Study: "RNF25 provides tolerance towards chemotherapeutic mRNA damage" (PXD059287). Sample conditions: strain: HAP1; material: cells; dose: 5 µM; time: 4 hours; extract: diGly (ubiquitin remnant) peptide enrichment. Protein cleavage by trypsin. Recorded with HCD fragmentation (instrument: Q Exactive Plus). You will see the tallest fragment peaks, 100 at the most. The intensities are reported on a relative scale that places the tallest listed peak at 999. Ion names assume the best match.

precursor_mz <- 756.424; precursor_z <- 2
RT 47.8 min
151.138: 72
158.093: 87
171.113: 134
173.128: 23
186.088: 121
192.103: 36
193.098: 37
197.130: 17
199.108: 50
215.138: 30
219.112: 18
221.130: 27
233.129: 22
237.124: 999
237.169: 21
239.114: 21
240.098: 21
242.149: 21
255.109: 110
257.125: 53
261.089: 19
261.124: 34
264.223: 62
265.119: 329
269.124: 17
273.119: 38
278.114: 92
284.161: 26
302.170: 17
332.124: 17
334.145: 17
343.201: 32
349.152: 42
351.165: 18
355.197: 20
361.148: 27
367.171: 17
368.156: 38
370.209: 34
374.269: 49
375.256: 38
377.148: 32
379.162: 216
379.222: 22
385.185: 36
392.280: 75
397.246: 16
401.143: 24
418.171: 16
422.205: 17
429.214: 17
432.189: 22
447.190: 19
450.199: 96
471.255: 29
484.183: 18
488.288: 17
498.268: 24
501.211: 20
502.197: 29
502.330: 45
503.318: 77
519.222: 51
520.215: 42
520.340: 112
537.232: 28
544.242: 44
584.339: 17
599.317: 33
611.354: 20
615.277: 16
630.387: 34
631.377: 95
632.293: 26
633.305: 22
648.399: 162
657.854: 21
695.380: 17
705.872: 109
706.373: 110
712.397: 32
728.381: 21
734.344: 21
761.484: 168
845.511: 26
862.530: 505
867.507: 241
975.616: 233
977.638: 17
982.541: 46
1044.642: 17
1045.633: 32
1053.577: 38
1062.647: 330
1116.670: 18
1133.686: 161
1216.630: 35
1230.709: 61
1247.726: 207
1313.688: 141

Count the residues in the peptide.
13 residues in total.

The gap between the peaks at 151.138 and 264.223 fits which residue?
Observed 113.085, residue mass 113.084, matched to leucine or isoleucine (L/I).

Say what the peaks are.
237.12 [a2] | 862.53 [y7] | 1062.65 [y9] | 265.12 [b2] | 975.62 [y8] | 379.16 [b3] | 1247.73 [y11] | 761.48 [y6] | 648.40 [y5] | 1133.69 [y10] | 186.09 [NA internal] | 520.34 [y4] | 255.11 [NAS-H2O internal] | 450.20 [b4] | 631.38 [y5-NH3] | 278.11 [YN internal] | 158.09 [NA-CO internal] | 503.32 [y4-NH3] | 392.28 [y3] | 151.14 [y1] | 264.22 [y2] | 1230.71 [y11-NH3] | 257.13 [QQ internal] | 519.22 [b5-H2O] | 374.27 [y3-H2O] | 502.33 [y4-H2O] | 349.15 [YNA internal] | 375.26 [y3-NH3] | 273.12 [NAS internal] | 385.19 [QQQ internal] | 370.21 [LQQ internal] | 343.20 [TLQ internal] | 215.14 [IT internal] | 471.26 [TLQQ internal] | 537.23 [b5] | 361.15 [b3-H2O] | 284.16 [SIT-H2O internal] | 845.51 [y7-NH3] | 498.27 [LQQQ internal] | 432.19 [b4-H2O] | 242.15 [LQ internal] | 351.17 [a3] | 422.21 [a4] | 302.17 [SIT internal] | 197.13 [IT-H2O internal] | 1044.64 [y9-H2O]

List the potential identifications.
TYNASITLQQQLK[Label:2H(4)]
Match confidence: 99%
Close rivals: none found

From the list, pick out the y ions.
y1, y2, y3, y4, y5, y6, y7, y8, y9, y10 and y11.

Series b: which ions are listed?
b2, b3, b4 and b5.

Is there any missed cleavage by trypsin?
None.